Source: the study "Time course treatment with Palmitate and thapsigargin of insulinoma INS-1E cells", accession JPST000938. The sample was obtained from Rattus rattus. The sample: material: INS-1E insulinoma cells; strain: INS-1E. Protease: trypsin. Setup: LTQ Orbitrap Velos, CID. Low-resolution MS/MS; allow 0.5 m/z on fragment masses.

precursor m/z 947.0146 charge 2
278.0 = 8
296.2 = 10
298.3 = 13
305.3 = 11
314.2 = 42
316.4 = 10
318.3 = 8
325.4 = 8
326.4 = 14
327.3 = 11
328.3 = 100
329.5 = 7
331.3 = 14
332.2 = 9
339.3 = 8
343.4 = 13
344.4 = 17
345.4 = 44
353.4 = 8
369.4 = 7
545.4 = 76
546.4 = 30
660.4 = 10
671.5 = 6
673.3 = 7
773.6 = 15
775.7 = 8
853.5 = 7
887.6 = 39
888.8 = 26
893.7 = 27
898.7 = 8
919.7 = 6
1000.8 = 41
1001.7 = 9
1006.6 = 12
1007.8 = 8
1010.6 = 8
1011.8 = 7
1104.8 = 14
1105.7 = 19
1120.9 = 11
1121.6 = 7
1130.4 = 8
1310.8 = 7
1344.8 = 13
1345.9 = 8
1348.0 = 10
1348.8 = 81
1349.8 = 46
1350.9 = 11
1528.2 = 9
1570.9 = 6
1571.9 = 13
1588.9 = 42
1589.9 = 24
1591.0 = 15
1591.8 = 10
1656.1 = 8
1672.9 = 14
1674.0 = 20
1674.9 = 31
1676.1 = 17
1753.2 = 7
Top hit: (+42.01)-SDSEK(+304.21)LNLDSIIGR (confidence 99%)
Modifications: acetylation on the N-terminus and an iTRAQ 8-plex tag on K5 | Chemical formula: C73[13C]7H137N22[15N]O29 | Precursor mass error: -0.6 ppm | Bond coverage: 6 of 13 | Protein match: Serine/threonine-protein phosphatase PP1-alpha catalytic subunit (Ppp1ca, P62138) | Residues: 2-15 | Observed mass: 1892.015 Da | Residues the ladder does not order: S1-K5, S10-I11, I12-R14
Peak assignments: {"b3-H2O": 314.2, "y3-NH3": 328.3, "y3": 345.4, "y5": 545.4, "y5 isotope": 546.4, "y6": 660.4, "y7": 773.6, "y8": 887.6, "y8 isotope": 888.8, "b5": 893.7, "y9": 1000.8, "y9 isotope": 1001.7, "b6": 1006.6, "b6 isotope": 1007.8, "b7": 1120.9, "b9": 1348.8, "b9 isotope": 1349.8}